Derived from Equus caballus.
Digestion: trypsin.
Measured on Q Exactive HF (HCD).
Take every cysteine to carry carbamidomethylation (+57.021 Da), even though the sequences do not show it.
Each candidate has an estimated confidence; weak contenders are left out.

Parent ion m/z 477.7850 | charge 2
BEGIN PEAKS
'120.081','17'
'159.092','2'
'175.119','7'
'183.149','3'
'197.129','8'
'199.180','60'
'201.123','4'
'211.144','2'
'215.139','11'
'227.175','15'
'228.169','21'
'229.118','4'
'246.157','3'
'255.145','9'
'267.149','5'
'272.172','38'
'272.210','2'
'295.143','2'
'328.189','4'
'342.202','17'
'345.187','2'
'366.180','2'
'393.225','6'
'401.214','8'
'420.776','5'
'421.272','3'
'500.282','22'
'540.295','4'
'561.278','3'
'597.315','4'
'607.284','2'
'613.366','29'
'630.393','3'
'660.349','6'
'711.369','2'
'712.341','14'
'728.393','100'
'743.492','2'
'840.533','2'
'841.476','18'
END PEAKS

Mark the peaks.
175.119 y1 | 199.180 a2 | 201.123 LD-CO internal | 227.175 b2 | 229.118 LD internal | 255.145 y2-NH3 | 272.172 y2 | 328.189 DLV internal | 342.202 b3 | 401.214 y3 | 500.282 y4 | 613.366 y5 | 711.369 y6-NH3 | 728.393 y6 | 841.476 y7

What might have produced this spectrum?
1) LLDLVEPR	0.99

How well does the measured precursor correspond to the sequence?
Computed m/z 477.7846, giving +0.9 ppm error.

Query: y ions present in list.
y1, y2, y3, y4, y5, y6 and y7.

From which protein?
Maestro heat like repeat family member 1 (MROH1, A0A9L0QY36), residues 1432 to 1439.

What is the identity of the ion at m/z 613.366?
For m/z 613.366, the assignment is y5: the last 5 residues (LVEPR), charge 1+.